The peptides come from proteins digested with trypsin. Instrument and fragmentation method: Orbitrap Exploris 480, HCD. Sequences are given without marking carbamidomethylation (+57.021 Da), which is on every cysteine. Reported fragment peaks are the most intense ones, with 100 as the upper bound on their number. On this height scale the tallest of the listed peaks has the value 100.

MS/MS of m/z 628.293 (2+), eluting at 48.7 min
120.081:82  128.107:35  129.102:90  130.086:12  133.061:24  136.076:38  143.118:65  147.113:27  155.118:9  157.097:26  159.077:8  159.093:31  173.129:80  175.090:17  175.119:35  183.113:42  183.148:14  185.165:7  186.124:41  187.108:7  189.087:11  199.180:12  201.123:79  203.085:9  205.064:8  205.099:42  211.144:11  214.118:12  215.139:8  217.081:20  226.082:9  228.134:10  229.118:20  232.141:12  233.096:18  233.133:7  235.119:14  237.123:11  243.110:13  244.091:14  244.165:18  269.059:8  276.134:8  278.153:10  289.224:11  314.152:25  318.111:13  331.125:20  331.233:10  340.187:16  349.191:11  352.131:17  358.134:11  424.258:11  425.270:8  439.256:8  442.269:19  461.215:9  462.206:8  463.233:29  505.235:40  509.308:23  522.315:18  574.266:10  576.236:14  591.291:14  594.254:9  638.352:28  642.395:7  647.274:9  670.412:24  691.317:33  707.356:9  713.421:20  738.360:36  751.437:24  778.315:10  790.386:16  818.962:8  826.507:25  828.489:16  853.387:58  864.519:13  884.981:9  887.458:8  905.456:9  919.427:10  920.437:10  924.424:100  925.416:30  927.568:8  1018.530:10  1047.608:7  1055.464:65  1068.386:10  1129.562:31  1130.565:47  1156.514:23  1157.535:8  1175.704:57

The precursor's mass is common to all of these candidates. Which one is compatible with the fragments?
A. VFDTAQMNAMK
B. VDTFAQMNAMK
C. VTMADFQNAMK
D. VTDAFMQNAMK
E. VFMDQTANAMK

Candidate C, VTMADFQNAMK. A count of matched b and y ions gives 6 for A, 5 for B, 11 for C, 8 for D and 6 for E.

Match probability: 0.99
Fragment annotation: 120.081 -> immonium F, 129.102 -> y1-H2O, 130.086 -> y1-NH3, 147.113 -> y1, 173.129 -> a2, 183.113 -> b2-H2O, 201.123 -> b2, 278.153 -> y2, 314.152 -> b3-H2O, 318.111 -> internal-MAD, 349.191 -> y3, 461.215 -> internal-FQNA, 463.233 -> y4, 574.266 -> y5-NH3, 591.291 -> y5, 738.360 -> y6, 853.387 -> y7, 924.424 -> y8, 1055.464 -> y9, 1156.514 -> y10